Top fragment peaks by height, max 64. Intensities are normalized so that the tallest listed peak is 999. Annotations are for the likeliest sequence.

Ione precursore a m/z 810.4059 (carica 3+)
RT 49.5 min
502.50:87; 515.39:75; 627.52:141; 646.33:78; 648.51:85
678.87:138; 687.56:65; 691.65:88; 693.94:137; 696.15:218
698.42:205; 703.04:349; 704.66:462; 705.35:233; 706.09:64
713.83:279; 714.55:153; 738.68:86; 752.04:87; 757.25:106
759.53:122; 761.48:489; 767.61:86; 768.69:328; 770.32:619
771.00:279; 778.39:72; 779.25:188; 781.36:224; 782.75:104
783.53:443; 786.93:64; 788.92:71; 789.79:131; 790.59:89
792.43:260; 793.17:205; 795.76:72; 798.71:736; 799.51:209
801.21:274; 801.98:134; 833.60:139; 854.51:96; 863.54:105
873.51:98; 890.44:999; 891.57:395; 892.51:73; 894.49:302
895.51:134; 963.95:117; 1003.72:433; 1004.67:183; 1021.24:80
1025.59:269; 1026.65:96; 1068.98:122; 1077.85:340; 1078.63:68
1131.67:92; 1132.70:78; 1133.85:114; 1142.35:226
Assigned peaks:
- 833.60: y7
- 890.44: y8 +G
- 1003.72: y9 +I
- 502.50: y9++
- 1131.67: y10 +Q
- 703.04: y13++ +N[Deamidated]GT
- 768.69: y14++ +M
- 781.36: b8
- 894.49: b9 +I
- 1025.59: b10 +M
- 713.83: b14++
- 770.32: b15++ +I
- 798.71: b16++ +G
- 863.54: b17++ +E
- 963.95: b19++ +NS
- 1021.24: b20++ +N
- 1077.85: b21++ +I
- 1142.35: b22++ +E
- 761.48: b15-H2O++
- 891.57: y8 iso1
- 895.51: b9 iso1
- 1004.67: y9 iso1
- 1026.65: b10 iso1
- 1132.70: y10 iso1
Peptide: GTVVSHSIIMN[Deamidated]GTQIGENSNIEK 0.85; alternatively other 0.15
PTMs: deamidation on N11
Chemical formula: C101H169N29O38S
Theoretical neutral mass: 2428.1904 Da
Matched intensity: 55%
Bond coverage: 12 of 22
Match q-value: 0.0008

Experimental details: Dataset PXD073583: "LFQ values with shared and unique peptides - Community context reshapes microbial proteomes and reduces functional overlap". The protease here was trypsin. The experiment used CID for fragmentation. Fragments were measured at unit resolution, so match them within 0.5 m/z.